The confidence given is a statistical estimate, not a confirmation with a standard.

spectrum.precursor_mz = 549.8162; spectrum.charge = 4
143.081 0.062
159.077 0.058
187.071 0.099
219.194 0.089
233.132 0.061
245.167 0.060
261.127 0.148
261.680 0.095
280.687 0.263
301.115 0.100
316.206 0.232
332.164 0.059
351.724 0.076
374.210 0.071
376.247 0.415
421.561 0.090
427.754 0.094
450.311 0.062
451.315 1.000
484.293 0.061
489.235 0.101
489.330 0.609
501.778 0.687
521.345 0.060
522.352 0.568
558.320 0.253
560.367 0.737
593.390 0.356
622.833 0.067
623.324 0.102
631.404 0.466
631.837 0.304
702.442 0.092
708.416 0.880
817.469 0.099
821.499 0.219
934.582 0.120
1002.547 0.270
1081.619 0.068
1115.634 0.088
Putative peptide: (+304.21)-ALAAADNALM(+15.99)LLDAAK(+304.21)
Chance of being right: 99%
Mods: an iTRAQ 8-plex tag on the N-terminus, oxidation on M10 and an iTRAQ 8-plex tag on K16
Elemental formula: C82[13C]14H166N24[15N]2O29S
Precursor mass error: -4.0 ppm
Bonds covered: 14 of 15
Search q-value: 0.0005
Protein's organism: Phaeodactylum tricornutum
Neutral mass: 2195.236 Da
Order taken from the database: N7-A8
What each peak is:
143.081 int AA
159.077 int AD-CO
187.071 int AD
233.132 int LM(+15.99)-CO
261.127 int LM(+15.99)
261.680 y(2)++
301.115 int ADN
332.164 int ALM(+15.99)
374.210 int LM(+15.99)L
376.247 b(1)
451.315 y(1)
489.235 int M(+15.99)LLD
489.330 b(2)
522.352 y(2)
560.367 b(3)
593.390 y(3)
631.404 b(4)
702.442 b(5)
708.416 y(4)
817.469 b(6)
821.499 y(5)
934.582 y(6)
1002.547 b(8)
1081.619 y(7)
1115.634 b(9)

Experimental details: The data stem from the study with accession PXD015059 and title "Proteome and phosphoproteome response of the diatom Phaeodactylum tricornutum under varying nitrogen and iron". The biological source of the sample is Phaeodactylum tricornutum. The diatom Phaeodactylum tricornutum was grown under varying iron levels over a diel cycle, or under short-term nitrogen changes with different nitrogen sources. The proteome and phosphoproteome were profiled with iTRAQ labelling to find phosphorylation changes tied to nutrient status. The sample: material: cells. The sample was digested using trypsin. Spectrometer: LTQ Orbitrap Velos.